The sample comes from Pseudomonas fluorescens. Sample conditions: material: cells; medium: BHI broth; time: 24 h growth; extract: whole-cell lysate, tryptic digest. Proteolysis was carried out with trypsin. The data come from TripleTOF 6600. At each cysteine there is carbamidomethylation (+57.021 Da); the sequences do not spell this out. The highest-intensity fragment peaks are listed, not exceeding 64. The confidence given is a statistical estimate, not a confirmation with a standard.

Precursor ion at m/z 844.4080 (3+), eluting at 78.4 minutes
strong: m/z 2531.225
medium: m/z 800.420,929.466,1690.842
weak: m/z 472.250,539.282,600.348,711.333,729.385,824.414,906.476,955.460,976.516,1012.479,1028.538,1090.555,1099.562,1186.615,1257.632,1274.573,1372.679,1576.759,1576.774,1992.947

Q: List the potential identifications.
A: (pyro)-QKIADGDLMGFDASAVEAEKPEAR [confident, 99%]

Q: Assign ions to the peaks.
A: 472.250: y4, 600.348: y5, 729.385: y6, 800.420: y7, 929.466: y8, 1028.538: y9, 1099.562: y10, 1186.615: y11, 1257.632: y12, 1372.679: y13, 1576.759: y15, 1992.947: y19, 539.282: b5, 711.333: b7, 824.414: b8, 955.460: b9, 1012.479: b10, 1274.573: b12, 2531.225: precursor

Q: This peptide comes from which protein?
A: ATP-dependent RNA helicase RhlE (rhlE_1, A0A0D0TUM7), residues 370 to 393; the same sequence is also encoded elsewhere (other genes: 1).